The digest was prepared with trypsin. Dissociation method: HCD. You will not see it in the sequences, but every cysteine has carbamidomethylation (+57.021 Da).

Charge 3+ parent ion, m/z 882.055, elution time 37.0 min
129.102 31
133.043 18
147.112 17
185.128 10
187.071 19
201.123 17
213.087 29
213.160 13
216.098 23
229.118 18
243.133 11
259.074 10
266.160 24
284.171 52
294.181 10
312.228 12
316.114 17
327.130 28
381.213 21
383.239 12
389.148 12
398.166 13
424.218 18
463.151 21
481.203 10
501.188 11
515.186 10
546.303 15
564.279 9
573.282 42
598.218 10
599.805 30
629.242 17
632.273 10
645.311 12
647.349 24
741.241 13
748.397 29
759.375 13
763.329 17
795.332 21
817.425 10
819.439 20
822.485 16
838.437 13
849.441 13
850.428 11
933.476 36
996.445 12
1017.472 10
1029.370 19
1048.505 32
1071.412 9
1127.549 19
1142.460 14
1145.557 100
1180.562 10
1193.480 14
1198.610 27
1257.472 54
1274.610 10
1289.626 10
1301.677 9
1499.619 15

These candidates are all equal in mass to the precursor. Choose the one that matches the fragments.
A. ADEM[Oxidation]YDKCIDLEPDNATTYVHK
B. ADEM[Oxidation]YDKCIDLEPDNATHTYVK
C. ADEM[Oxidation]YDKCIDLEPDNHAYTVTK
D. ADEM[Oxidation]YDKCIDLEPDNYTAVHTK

A, sequence ADEM[Oxidation]YDKCIDLEPDNATTYVHK. Totals of matched b and y ions: 22 for A, 19 for B, 17 for C and 17 for D.

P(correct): 99%
Identified fragments:
129.102: y1-H2O
133.043: C(cam) immonium
147.112: y1
187.071: b2
201.123: int ID-CO
213.087: int PD
229.118: int ID
243.133: int LE
266.160: y2-H2O
284.171: y2
316.114: b3
327.130: int PDN
383.239: y3
389.148: int CID
398.166: int PDNA
463.151: b4
515.186: b8(2+)
546.303: y4
564.279: y10-H2O(2+)
573.282: y10(2+)
629.242: b10(2+)
647.349: y5
741.241: b6
748.397: y6
819.439: y7
933.476: y8
1029.370: b8
1048.505: y9
1127.549: y10-H2O
1142.460: b9
1145.557: y10
1193.480: b10-CH4SO
1257.472: b10
1274.610: y11
1499.619: b12